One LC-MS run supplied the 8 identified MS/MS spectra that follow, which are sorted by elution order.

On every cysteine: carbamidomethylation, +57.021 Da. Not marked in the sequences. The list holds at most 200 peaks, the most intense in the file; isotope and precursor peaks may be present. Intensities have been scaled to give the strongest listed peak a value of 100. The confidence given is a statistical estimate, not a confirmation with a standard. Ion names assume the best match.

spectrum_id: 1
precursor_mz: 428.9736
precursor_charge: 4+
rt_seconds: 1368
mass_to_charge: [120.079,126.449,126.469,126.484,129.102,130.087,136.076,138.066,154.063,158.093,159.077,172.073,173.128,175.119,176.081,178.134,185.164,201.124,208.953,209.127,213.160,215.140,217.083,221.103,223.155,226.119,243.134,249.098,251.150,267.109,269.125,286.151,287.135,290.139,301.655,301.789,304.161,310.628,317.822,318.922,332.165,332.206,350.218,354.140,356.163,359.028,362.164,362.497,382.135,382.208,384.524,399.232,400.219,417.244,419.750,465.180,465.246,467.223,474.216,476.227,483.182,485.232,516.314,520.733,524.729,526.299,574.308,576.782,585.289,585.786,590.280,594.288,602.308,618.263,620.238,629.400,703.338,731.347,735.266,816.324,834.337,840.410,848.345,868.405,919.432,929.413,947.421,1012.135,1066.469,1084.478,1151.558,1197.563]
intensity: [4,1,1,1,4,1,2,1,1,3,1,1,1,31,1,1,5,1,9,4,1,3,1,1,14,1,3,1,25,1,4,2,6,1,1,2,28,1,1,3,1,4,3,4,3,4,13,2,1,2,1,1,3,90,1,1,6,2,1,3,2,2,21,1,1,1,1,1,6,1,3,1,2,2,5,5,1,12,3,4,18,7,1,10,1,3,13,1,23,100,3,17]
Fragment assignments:
158.093,y1-NH3
175.119,y1
185.164,internal LV-CO
209.127,y3^2
213.160,internal LV
215.140,internal IE-CO
217.083,internal TD
223.155,a2
243.134,internal IE
249.098,internal HE-H2O
251.150,b2
267.109,internal HE
286.151,y2-H2O
287.135,y2-NH3
290.139,b7^3
301.655,b5^2
304.161,y2
332.206,b3-H2O
350.218,b3
354.140,internal HTD
362.164,b9^3
362.497,b9^3+i
382.135,internal DHE
399.232,y3-H2O
400.219,y3-NH3
417.244,y3
465.246,b4
467.223,internal HTDL
476.227,b8-H2O^2
483.182,internal EHTD
485.232,b8^2
516.314,y4
574.308,a5
590.280,b10-H2O^2
602.308,b5
629.400,y5
731.347,b6
840.410,a7
868.405,b7
1066.469,b9-H2O
1084.478,b9
1197.563,b10
Interpretation: HLVDHEHTDLVIER - high
Intensity explained: 80%; Bonds covered: 12 of 13; Species: Sordaria macrospora; Residues whose order the peaks leave open: H1-L2

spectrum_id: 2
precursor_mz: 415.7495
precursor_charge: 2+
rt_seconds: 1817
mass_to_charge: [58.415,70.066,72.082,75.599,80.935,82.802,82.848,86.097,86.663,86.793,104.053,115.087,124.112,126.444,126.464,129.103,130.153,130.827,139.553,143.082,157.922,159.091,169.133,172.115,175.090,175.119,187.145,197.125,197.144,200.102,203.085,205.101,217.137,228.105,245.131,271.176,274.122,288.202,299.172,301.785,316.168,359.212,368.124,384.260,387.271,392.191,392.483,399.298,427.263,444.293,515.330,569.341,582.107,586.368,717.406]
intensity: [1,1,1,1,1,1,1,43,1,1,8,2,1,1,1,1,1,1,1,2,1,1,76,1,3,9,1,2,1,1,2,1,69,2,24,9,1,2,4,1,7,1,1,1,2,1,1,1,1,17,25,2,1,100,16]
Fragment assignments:
72.082,immonium V
86.097,immonium L/I
104.053,immonium M
115.087,internal AA-CO
143.082,internal AA
175.090,internal MA-CO
175.119,y1
200.102,internal AAG
203.085,internal MA
217.137,a2
245.131,b2
271.176,y2-NH3
274.122,internal MAA
288.202,y2
299.172,internal AAGV
316.168,b3
387.271,y3
427.263,y4-NH3
444.293,y4
515.330,y5
569.341,y6-NH3
586.368,y6
717.406,y7
Interpretation: LMAAGVIR - high
Intensity explained: 78%; Bonds covered: 7 of 7; Species: Sordaria macrospora; Residues whose order the peaks leave open: none

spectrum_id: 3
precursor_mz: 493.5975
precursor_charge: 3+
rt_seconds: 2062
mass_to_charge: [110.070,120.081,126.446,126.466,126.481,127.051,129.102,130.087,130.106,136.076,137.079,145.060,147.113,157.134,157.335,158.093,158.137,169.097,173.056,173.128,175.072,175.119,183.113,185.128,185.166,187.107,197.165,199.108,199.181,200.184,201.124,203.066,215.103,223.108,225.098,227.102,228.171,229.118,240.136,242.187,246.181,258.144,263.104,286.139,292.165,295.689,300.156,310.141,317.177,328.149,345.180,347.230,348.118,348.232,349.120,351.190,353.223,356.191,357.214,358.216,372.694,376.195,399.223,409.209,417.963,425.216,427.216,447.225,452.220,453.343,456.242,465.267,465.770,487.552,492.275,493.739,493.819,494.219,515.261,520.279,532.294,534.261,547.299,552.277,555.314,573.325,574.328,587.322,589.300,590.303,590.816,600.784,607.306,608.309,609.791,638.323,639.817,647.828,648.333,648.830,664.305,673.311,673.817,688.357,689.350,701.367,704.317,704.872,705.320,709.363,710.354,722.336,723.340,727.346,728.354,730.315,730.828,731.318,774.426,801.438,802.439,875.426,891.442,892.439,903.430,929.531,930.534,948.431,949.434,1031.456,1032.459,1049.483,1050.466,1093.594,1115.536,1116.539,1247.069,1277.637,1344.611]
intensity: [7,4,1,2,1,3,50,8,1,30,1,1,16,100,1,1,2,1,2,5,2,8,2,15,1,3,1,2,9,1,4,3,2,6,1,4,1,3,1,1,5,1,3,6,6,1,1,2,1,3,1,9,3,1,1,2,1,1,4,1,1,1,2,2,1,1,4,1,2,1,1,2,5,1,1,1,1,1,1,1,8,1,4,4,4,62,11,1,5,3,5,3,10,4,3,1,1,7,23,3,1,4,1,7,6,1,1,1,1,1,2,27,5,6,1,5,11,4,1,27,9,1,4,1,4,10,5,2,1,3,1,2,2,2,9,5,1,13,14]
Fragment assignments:
129.102,y1-H2O
130.087,y1-NH3
130.106,y1-H2O+i
136.076,immonium Y
137.079,immonium Y+i
147.113,y1
157.134,a2
158.137,a2+i
173.128,internal TV-CO
175.072,internal DS-CO
183.113,internal TV-H2O
185.128,b2
199.108,internal PE-CO
201.124,internal TV
203.066,internal DS
227.102,internal PE
228.171,y2-H2O
229.118,internal ID
242.187,internal KL
246.181,y2
292.165,internal YK
300.156,b3
310.141,internal PET-H2O
328.149,internal PET
347.230,y3
348.232,y3+i
357.214,internal KLD
358.216,internal KLD+i
465.267,y8^2
520.279,internal YKLD
555.314,y5-H2O
573.325,y5
574.328,y5+i
647.828,y11^2
688.357,y6
801.438,y7
802.439,y7+i
929.531,y8
930.534,y8+i
1115.536,b10-NH3
1116.539,b10-NH3+i
1277.637,y11-NH3
Interpretation: AIDSYKLDPETVK - high
Intensity explained: 60%; Bonds covered: 9 of 12; Species: Sordaria macrospora; Residues whose order the peaks leave open: A1-I2, S4-Y5, P9-E10

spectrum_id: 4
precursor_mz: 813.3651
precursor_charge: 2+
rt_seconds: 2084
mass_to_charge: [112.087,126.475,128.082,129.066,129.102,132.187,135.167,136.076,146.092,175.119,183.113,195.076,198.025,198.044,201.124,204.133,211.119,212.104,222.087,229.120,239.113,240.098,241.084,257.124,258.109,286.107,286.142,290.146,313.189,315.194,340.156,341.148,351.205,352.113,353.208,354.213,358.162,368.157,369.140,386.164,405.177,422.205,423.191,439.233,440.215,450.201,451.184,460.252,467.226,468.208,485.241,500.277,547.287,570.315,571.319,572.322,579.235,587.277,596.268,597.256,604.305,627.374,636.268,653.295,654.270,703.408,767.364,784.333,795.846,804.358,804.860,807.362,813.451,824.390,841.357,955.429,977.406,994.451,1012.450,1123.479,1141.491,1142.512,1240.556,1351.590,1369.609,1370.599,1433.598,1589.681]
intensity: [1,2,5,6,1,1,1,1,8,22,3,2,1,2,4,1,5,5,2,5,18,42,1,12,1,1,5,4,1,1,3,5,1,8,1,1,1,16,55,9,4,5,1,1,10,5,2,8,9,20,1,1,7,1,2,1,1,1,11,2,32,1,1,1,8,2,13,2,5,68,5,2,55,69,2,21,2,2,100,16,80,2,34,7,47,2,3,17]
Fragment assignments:
112.087,immonium R-NH3
136.076,immonium Y
175.119,y1
201.124,internal EV-CO
229.120,internal EV
239.113,b2-H2O
240.098,b2-NH3
257.124,b2
258.109,internal QE
286.142,internal VEG
290.146,y2
358.162,internal EVE
368.157,b3-H2O
369.140,b3-NH3
386.164,b3
460.252,y4
467.226,b4-H2O
468.208,b4-NH3
485.241,b4
547.287,y5
587.277,y6-NH3
596.268,b5-H2O
597.256,b5-NH3
604.305,y6
653.295,b6-H2O
654.270,b6-NH3
767.364,y7
784.333,b7-H2O
804.358,prec-H2O^2
804.860,prec-H2O^2+i
807.362,y8-NH3
824.390,y8
841.357,b8-H2O
955.429,y9
994.451,y10-H2O
1012.450,y10
1123.479,y11-H2O
1141.491,y11
1240.556,y12
1351.590,y13-H2O
1369.609,y13
1433.598,b14-H2O
Interpretation: QQEVEGMGYGSGLDR - high
Intensity explained: 80%; Bonds covered: 12 of 14; Species: Sordaria macrospora; Residues whose order the peaks leave open: G12-L13

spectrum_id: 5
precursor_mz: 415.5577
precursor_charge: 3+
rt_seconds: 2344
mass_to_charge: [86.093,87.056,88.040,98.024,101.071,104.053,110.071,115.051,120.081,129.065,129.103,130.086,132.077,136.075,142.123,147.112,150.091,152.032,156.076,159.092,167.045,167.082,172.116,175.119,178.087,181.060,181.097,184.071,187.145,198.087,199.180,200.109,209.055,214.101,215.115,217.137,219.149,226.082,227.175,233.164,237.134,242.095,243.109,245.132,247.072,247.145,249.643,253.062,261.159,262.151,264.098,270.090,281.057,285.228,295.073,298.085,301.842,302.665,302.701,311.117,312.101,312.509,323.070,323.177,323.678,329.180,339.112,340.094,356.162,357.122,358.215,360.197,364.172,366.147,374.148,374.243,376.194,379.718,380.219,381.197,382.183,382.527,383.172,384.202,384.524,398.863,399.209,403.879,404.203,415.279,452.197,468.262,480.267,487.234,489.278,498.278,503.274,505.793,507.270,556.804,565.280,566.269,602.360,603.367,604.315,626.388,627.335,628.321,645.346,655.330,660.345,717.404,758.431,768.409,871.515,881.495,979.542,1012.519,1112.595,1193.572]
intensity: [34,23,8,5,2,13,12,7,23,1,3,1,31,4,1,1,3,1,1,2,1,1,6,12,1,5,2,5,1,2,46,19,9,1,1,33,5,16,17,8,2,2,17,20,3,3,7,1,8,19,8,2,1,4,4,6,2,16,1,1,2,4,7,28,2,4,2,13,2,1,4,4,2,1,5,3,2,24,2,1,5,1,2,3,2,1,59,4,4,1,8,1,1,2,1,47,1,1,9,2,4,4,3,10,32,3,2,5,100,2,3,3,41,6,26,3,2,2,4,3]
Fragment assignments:
87.056,a1
101.071,immonium Q
104.053,immonium M
110.071,immonium H
120.081,immonium F
175.119,y1
199.180,internal LI-CO
200.109,y3^2
215.115,a2
217.137,internal ML-CO
219.149,internal FV-CO
226.082,b2-NH3
227.175,internal LI
233.164,internal IF-CO
237.134,internal VH
243.109,b2
245.132,internal ML
247.145,internal FV
249.643,y4^2
261.159,internal IF
262.151,y2
323.177,y5^2
323.678,y5^2+i
357.122,b3-NH3
358.215,internal MLI
374.148,b3
374.243,internal LIF
379.718,y6^2
380.219,y6^2+i
381.197,y3-H2O
382.183,y3-NH3
384.202,internal FVH
399.209,y3
480.267,y4-H2O
487.234,b4
498.278,y4
556.804,y9-H2O^2
627.335,y5-H2O
628.321,y5-NH3
645.346,y5
758.431,y6
871.515,y7
1112.595,y9-H2O
Interpretation: NQMLIFVHSR - high
Intensity explained: 66%; Bonds covered: 8 of 9; Species: Sordaria macrospora; Residues whose order the peaks leave open: N1-Q2

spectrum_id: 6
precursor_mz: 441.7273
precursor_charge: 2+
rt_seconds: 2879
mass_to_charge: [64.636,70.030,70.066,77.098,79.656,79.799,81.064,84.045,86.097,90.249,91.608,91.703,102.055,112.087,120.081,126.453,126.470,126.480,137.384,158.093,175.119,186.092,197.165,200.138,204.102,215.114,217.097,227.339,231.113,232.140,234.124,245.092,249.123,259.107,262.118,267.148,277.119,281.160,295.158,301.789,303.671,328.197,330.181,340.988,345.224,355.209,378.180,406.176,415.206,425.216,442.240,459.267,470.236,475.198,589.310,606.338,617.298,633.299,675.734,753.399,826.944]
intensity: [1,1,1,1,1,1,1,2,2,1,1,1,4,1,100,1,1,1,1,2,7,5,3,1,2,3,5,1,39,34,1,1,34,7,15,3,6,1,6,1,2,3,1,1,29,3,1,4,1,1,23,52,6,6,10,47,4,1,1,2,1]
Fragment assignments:
84.045,immonium E-H2O
86.097,immonium L/I
102.055,a1
112.087,immonium R-NH3
120.081,immonium F
158.093,y1-NH3
175.119,y1
215.114,y2-NH3
232.140,y2
234.124,internal FN-CO
249.123,a2
259.107,b2-H2O
262.118,internal FN
277.119,b2
295.158,y5-NH3^2
303.671,y5^2
328.197,y3-NH3
345.224,y3
406.176,b3-H2O
459.267,y4
589.310,y5-NH3
606.338,y5
633.299,b5-H2O
753.399,y6
Interpretation: EFFNLGR - high
Intensity explained: 76%; Bonds covered: 6 of 6; Species: Sordaria macrospora; Residues whose order the peaks leave open: none

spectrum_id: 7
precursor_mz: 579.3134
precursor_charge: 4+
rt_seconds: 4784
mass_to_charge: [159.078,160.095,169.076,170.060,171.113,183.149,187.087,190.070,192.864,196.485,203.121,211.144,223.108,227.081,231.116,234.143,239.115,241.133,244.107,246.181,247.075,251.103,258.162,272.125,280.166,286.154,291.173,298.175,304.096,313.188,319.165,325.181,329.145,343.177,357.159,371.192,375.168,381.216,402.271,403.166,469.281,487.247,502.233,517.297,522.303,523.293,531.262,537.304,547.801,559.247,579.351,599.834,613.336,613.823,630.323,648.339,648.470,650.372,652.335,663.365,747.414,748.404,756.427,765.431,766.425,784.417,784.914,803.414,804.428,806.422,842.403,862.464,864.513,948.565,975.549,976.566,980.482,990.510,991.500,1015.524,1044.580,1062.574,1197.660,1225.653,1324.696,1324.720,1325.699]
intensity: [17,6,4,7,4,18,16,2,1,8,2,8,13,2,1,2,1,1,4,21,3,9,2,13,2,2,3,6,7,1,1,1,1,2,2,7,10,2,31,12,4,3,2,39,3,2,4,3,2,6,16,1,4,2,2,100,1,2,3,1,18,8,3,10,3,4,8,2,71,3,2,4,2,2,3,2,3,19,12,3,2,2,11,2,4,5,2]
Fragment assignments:
171.113,b2
183.149,internal PI-CO
203.121,internal VM-CO
211.144,internal PI
223.108,internal SY-CO
231.116,internal VM
239.115,internal TH
244.107,internal WG
246.181,y2
247.075,internal MD
251.103,internal SY
258.162,internal VW-CO
272.125,internal DGV
280.166,internal PIS-H2O
286.154,internal VW
298.175,internal PIS
304.096,internal MDG
343.177,internal VWG
371.192,internal DGVV
402.271,y4
403.166,internal GVMD
487.247,y9-NH3^2
517.297,y5
522.303,b5
523.293,b10-NH3^2
613.336,b11^2
630.323,y6-H2O
648.339,y6
747.414,y7
748.404,b7-NH3
765.431,b7
784.417,b14^2
804.428,y8
862.464,b8
975.549,b9
990.510,y9
1044.580,b10-H2O
1197.660,a11
1225.653,b11
1324.720,b12
Interpretation: IGITHKDPISYVWGVMDGVVK - high
Intensity explained: 72%; Bonds covered: 13 of 20; Species: Sordaria macrospora; Residues whose order the peaks leave open: I1-G2, I3-H5, K6-D7, S10-Y11, G18-V19, V20-K21

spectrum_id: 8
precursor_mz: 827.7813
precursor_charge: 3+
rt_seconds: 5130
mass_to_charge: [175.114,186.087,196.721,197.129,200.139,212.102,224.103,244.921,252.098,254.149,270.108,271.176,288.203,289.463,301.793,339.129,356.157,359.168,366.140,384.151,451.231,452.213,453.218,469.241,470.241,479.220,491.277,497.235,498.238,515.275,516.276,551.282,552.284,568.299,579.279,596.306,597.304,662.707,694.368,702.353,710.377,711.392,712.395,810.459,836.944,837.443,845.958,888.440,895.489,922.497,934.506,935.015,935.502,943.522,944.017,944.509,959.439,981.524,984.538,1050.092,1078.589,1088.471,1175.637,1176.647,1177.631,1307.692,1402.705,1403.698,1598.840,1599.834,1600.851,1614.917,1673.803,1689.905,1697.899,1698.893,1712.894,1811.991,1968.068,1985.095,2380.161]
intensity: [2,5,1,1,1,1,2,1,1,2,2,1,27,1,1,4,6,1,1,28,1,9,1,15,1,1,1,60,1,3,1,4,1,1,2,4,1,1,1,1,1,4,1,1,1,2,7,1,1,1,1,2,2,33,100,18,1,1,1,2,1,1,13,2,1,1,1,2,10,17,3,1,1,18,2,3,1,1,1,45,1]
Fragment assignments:
186.087,internal AN
197.129,internal VP
212.102,internal PN
252.098,b3-H2O
270.108,b3
271.176,y2-NH3
288.203,y2
356.157,a4
359.168,internal PNF
366.140,b4-H2O
384.151,b4
469.241,a5
470.241,a5+i
479.220,b5-H2O
497.235,b5
498.238,b5+i
515.275,internal PNFR
516.276,internal PNFR+i
579.279,b6-NH3
596.306,b6
597.304,b6+i
711.392,internal PVPNFR
712.395,internal PVPNFR+i
836.944,y15-NH3^2
934.506,y17-H2O^2
943.522,y17^2
984.538,y18-NH3^2
1078.589,y10
1175.637,y11
1176.647,y11+i
1689.905,y15
1968.068,y18-NH3
1985.095,y18
Interpretation: [-17.0265]-QSANIVPVPNFRPPPPPSSIDLR - fairly high
Intensity explained: 57%; Bonds covered: 8 of 22; Species: Sordaria macrospora; Residues whose order the peaks leave open: Q1-A3, P7-V8, P9-R12, P14-D21, L22-R23

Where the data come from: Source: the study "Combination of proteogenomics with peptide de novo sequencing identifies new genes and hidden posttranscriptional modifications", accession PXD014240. Material from Sordaria macrospora was analysed. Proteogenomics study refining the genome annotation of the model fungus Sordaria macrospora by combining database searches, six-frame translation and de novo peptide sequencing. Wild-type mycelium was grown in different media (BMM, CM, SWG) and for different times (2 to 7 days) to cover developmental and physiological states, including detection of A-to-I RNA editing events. Recorded for this sample: strain: R19027 (wild type); genotype: wild type; genome: PRJNA391581; material: mycelium; time: 7 days; medium: BMM liquid medium; method: trypsin digestion, pH 8. The peptides come from proteins digested with trypsin.